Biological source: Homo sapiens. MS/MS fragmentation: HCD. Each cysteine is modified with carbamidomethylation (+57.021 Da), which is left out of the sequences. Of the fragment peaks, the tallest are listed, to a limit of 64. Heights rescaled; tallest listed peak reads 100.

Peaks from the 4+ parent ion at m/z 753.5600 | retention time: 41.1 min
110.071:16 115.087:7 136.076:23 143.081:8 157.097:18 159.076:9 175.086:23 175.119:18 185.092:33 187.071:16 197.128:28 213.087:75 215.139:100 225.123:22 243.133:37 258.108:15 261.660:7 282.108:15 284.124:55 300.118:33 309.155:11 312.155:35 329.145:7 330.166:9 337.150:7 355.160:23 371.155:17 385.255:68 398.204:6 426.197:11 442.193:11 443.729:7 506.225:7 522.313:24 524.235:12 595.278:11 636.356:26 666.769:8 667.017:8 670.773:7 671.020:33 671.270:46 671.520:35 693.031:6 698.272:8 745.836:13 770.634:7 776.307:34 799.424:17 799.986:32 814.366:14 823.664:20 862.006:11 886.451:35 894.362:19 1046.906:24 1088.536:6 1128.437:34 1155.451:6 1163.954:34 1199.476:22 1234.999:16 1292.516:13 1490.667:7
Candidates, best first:
- ELSPDAAAYCCSACHGDETWSYNHPI, probability 60%
- another sequence or form, probability 40%
Precursor neutral mass: 3010.211 Da
Fragment annotation: {"110.071": "immonium H", "136.076": "immonium Y", "215.139": "a2", "225.123": "b2-18", "243.133": "b2", "312.155": "b3-18", "330.166": "b3", "524.235": "b5-18", "595.278": "b6-18", "671.270": "y23(4+)", "671.520": "y23(4+) iso1", "1155.451": "y19-18(2+)"}